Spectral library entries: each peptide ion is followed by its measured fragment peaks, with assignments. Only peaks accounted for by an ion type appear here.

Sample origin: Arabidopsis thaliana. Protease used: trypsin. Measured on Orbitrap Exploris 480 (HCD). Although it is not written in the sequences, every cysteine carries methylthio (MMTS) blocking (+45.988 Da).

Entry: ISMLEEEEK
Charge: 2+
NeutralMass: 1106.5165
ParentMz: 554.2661
data:
  129.103: 18  # y1-H2O
  130.087: 6  # y1-NH3
  147.113: 14  # y1
  173.129: 36  # a2
  183.114: 6  # b2-H2O
  191.086: 6  # internal-SM-CO
  201.124: 33  # b2
  215.140: 4  # internal-LE-CO
  217.136: 21  # internal-ML-CO
  219.081: 7  # internal-SM
  231.098: 3  # internal-EE-CO
  241.083: 5  # internal-EE-H2O
  243.135: 6  # internal-LE
  245.131: 10  # internal-ML
  258.145: 9  # y2-H2O
  259.093: 8  # internal-EE
  276.156: 15  # y2
  314.154: 12  # b3-H2O
  332.165: 5  # b3
  370.126: 4  # internal-EEE-H2O
  372.178: 5  # internal-LEE
  374.176: 4  # internal-MLE
  387.188: 10  # y3-H2O
  388.136: 7  # internal-EEE
  405.200: 8  # y3
  461.208: 3  # internal-SMLE
  501.221: 4  # internal-LEEE
  503.220: 3  # internal-MLEE
  516.233: 7  # y4-H2O
  534.242: 20  # y4
  645.274: 8  # y5-H2O
  663.285: 35  # y5
  758.357: 3  # y6-H2O
  776.369: 51  # y6
  907.410: 59  # y7
  976.433: 9  # y8-H2O
  994.443: 100  # y8
Conf.: 0.99

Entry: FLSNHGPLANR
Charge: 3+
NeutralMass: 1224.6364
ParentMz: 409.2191
data:
  120.081: 100  # immonium F
  173.129: 2  # internal-LS-CO
  175.120: 5  # y1
  195.088: 4  # internal-HG
  201.124: 1  # internal-LS
  202.083: 1  # internal-SN
  224.115: 1  # internal-NH-CO
  233.166: 23  # a2
  252.110: 2  # internal-NH
  261.160: 3  # b2
  272.136: 2  # y2-NH3
  285.671: 1  # y5²⁺
  289.162: 2  # y2
  321.132: 5  # internal-SNH-H2O
  339.142: 5  # internal-SNH
  343.174: 1  # y3-NH3
  360.199: 6  # y3
  382.713: 23  # y7²⁺
  396.163: 4  # internal-SNHG
  431.221: 2  # y8-NH3²⁺
  439.735: 3  # y8²⁺
  452.227: 1  # internal-LSNH
  473.283: 3  # y4
  474.246: 2  # y9-H2O²⁺
  474.737: 11  # y9-NH3²⁺
  483.250: 15  # y9²⁺
  530.787: 2  # y10-H2O²⁺
  531.280: 4  # y10-NH3²⁺
  539.793: 10  # y10²⁺
  553.311: 1  # y5-NH3
  570.337: 22  # y5
  610.331: 2  # y6-NH3
  627.359: 46  # y6
  764.419: 7  # y7
  878.460: 1  # y8
Conf.: 0.99